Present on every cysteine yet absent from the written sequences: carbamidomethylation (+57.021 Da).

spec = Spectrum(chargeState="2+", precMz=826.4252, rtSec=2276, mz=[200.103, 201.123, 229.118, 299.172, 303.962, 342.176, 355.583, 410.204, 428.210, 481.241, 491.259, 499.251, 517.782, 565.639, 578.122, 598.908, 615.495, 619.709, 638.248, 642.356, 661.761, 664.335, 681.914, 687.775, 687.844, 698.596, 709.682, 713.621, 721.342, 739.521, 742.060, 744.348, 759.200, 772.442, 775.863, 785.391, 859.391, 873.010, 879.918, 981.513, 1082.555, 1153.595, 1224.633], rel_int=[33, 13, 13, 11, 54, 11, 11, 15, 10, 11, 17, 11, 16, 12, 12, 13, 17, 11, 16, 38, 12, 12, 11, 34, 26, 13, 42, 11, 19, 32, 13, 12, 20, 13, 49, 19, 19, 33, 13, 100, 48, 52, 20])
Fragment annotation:
  642.356 y6
  981.513 y9
  491.259 y9^2
  1082.555 y10
  1153.595 y11
  1224.633 y12
  229.118 b2
  428.210 b4
  499.251 b5
  410.204 b4-H2O
  481.241 b5-H2O
  201.123 a2
  299.172 internal VAQ
  342.176 internal VNQ
Proposed sequence: EVAQAATPQNPVNQGK (90%)
Modifications: none
Elemental formula: C69H114N22O25
Protein: G2 and S phase-expressed protein 1 (Gtse1, Q8R080)
Residues: 101-116
Species: Mus musculus
Stretches of unproven order: E1-V2, A3-Q4, P8-N10, P11-K16

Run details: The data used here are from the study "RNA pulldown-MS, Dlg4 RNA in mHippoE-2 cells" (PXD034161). Species sampled: Mus musculus. Biotinylated synthetic RNA baits (A or m6A) on streptavidin-agarose incubated with mHippoE-2 cell lysate, washed at least five times, eluted with free biotin; LC-MS/MS on Q Exactive HF. Recorded for this sample: strain: mHippoE-2; material: hippocampal cell line lysate; extract: RNA pulldown, streptavidin-agarose, biotin elution. Proteolytic enzyme: trypsin. Source instrument: Q Exactive HF.